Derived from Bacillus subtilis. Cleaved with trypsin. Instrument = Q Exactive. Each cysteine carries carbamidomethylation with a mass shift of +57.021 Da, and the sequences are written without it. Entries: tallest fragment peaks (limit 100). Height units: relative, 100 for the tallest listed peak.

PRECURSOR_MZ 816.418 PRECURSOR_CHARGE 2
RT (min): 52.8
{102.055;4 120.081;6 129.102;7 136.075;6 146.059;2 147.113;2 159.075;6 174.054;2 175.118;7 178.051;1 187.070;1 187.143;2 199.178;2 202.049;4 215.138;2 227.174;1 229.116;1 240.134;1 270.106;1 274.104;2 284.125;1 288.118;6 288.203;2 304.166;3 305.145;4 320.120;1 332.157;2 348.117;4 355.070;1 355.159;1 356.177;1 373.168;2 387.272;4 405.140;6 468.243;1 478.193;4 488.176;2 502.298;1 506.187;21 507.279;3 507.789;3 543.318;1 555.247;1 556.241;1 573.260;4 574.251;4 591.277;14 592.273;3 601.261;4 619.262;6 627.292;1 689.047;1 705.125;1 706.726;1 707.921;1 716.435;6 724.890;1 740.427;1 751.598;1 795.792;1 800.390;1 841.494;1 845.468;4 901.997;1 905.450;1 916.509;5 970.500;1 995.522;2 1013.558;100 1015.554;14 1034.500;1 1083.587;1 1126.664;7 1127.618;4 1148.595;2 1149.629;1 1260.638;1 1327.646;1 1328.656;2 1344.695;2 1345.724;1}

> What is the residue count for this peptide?
14 residues long.

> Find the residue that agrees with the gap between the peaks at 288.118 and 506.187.
The residue matching the gap of 218.069 is tryptophan (W) with dioxidation, residue mass 218.069.

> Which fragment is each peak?
mz,ion
102.055,E immonium
159.075,b(2)
175.118,y(1)
187.070,int(GE)
187.143,int(TL-CO)
215.138,int(TL)
229.116,int(LD)
270.106,b(3)-H2O
288.118,b(3)
288.203,y(2)
304.166,int(W(+31.99)L-CO)
320.120,int(EW(+31.99)-CO)
332.157,int(W(+31.99)L)
348.117,int(EW(+31.99))
387.272,y(3)
405.140,int(GEW(+31.99))
478.193,a(4)
488.176,b(4)-H2O
502.298,y(4)
506.187,b(4)
507.279,y(9)²⁺
591.277,a(5)
601.261,b(5)-H2O
619.262,b(5)
627.292,int(PAETLD)
716.435,y(6)
845.468,y(7)
916.509,y(8)
1013.558,y(9)
1126.664,y(10)
1344.695,y(11)

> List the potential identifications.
{"TGEW(+31.99)LPAETLDVIR": 0.90}